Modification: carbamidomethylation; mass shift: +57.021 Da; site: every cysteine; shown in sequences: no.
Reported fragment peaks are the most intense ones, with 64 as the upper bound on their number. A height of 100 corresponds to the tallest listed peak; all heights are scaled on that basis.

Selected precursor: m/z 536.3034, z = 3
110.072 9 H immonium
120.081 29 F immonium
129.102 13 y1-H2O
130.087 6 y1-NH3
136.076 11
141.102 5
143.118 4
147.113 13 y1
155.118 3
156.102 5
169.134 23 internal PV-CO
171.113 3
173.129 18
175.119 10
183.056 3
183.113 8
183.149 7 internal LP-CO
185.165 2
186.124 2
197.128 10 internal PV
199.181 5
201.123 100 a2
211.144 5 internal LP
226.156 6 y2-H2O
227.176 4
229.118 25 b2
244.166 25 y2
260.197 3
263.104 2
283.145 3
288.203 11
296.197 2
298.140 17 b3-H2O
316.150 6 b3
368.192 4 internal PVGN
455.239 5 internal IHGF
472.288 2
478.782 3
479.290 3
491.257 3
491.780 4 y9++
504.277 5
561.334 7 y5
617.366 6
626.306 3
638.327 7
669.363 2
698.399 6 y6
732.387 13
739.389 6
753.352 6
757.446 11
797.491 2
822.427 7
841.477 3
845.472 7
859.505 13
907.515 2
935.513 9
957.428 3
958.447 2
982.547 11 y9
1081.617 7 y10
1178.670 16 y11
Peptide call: DISLPVGNIHGFLPK
Match confidence: 0.99
PTMs: none
Error: +0.3 ppm
Matched intensity: 61%
Cleavages seen: 9 of 14
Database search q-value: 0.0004
Residues the ladder does not order: D1-I2, G7-I9, G11-L13

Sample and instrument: Species in the dataset: Spodoptera frugiperda and Trichoplusia ni. The sample: strain: Sf21; material: cells; extract: tryptic peptides, high pH reversed-phase prefractionated; method: MaxQuant Andromeda peak list, HCD FTMS. Peptides were produced with trypsin as the protease. Processing: isotope clusters collapsed and converted to charge 1; other peaks left as measured.